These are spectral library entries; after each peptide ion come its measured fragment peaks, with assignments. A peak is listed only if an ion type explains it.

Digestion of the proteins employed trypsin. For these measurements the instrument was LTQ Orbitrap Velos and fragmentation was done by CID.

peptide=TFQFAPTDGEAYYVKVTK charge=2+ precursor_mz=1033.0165
347.2288 11 y3
359.1724 10 b3-H2O
377.1805 39 b3
475.3235 45 y4
496.2567 12 a4
506.2379 31 b4-H2O
524.2488 56 b4
567.2933 21 a5
574.3916 30 y5
577.2757 118 b5-H2O
595.2860 168 b5
735.8771 75 y13++
737.4545 69 y6
771.3981 57 y14++
771.8951 61 y14++ isotope
844.9272 83 y15++
899.9574 51 y16-H2O++
900.4380 142 b16-H2O++
908.4120 89 b8
908.9589 97 y16++
971.5568 70 y8
1094.4714 19 b10
1100.6025 11 y9
1157.6188 366 y10
1272.6473 26 y11
1373.6973 29 y12
1452.7361 69 y13-H2O
1470.7435 999 y13
1491.6294 12 b13
1524.7639 13 y14-NH3
1541.7780 177 y14
1572.7001 13 b14-H2O
1590.7107 33 b14
1688.8530 57 y15
1817.8719 29 b16
Conf.: 0.99

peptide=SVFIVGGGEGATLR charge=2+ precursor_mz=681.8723
288.2025 105 y2
334.1754 142 b3
389.2501 220 y3
429.2462 66 b4-H2O
447.2594 310 b4
460.2875 104 y4
517.3085 262 y5
528.3175 213 b5-H2O
546.3281 535 b5
585.3359 82 b6-H2O
588.8207 362 y12++
603.3495 226 b6
646.3543 95 y6
660.3760 111 b7
703.3737 191 y7
760.3929 385 y8
799.4088 63 y9-H2O
817.4137 999 y9
846.4354 206 b9
903.4514 62 b10
916.4821 398 y10
974.4907 201 b11
1029.5736 62 y11
1075.5453 73 b12
1188.6216 60 b13
Conf.: 0.99

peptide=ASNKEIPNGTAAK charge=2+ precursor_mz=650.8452
243.1448 70 int(NK)
289.1859 56 y3
383.2027 118 b4-H2O
384.1854 105 b4-NH3
401.2133 235 b4
447.2560 101 y5
512.2458 377 b5-H2O
514.7902 179 y10++
530.2567 463 b5
561.2982 60 y6
563.3003 69 y11-NH3++
571.8110 355 y11++
606.3188 57 y12-H2O++
625.3291 639 b6-H2O
640.3425 153 y7-H2O
641.3280 89 y7-NH3
658.3505 999 y7
771.4348 829 y8
882.4680 112 y9-H2O
900.4767 956 y9
1028.5731 79 y10
1154.5781 116 b12
Conf.: 0.99